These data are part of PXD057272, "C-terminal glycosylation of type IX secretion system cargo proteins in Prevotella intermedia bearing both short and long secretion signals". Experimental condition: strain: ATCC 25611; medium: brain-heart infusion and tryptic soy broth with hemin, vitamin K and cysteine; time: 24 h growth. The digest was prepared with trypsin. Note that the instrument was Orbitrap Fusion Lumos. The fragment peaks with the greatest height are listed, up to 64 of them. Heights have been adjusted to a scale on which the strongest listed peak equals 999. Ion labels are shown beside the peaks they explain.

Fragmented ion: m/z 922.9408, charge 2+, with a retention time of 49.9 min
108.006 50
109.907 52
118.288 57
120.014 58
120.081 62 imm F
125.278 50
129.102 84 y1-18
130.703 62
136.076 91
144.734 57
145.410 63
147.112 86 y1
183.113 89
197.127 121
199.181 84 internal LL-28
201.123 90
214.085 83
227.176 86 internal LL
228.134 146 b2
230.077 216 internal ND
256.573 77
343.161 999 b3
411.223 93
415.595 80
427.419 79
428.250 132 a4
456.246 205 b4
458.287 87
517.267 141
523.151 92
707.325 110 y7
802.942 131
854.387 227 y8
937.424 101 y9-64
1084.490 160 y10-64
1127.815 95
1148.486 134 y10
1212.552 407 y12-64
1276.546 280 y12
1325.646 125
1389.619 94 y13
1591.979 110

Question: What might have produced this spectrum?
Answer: INDLLGAFM[+15.9949]FGGETSEK
Confidence: confident
Also possible: -